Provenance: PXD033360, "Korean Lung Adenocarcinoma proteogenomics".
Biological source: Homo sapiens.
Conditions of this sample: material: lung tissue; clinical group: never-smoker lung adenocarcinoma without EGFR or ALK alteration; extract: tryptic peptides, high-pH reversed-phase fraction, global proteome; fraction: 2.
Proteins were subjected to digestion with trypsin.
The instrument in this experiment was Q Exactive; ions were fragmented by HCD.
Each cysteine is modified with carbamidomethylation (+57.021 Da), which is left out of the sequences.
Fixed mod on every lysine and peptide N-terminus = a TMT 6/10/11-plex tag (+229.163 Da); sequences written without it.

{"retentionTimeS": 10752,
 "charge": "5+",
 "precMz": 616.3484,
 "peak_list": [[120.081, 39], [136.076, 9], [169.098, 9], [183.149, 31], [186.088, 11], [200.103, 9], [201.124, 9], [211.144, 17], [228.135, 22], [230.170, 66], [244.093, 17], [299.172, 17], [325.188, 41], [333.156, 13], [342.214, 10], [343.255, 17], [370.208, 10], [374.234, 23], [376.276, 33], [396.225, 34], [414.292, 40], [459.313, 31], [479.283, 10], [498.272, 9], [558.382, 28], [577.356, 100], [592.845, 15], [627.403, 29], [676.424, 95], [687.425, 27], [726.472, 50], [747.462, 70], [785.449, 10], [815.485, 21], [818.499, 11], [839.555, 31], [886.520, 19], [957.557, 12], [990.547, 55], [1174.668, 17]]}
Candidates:
  LAYVAAGDLAPINAFIGGLAAQEVM(ox)K, probability 0.90
Mass error: +0.6 ppm
Share of listed intensity explained: 82%
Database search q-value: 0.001
Protein match: Ubiquitin-like modifier-activating enzyme 1 (UBA1, P22314)
Taxon: Homo sapiens
Measured neutral mass: 3076.706 Da
Stretches of unproven order: G7-D8, L9-A10, P11-M25
Fragment ions: 577.36 -> b3 | 676.42 -> b4 | 747.46 -> b5 | 230.17 -> whole tag | 990.55 -> b8 | 325.19 -> int PIN | 414.29 -> b2 | 120.08 -> imm. F | 396.23 -> int APIN | 376.28 -> y1 | 459.31 -> y2-64 | 183.15 -> int PI-28 | 558.38 -> y3-64 | 687.43 -> y4-64 | 228.14 -> int IN | 815.49 -> y5-64 | 886.52 -> y6-64 | 1174.67 -> b10 | 244.09 -> int AGD | 343.26 -> b1 | 211.14 -> int PI | 299.17 -> int INA | 333.16 -> int NAF | 957.56 -> y7-64 | 818.50 -> b6 | 186.09 -> int NA | 200.10 -> int AQ | 136.08 -> imm. Y | 169.10 -> int AP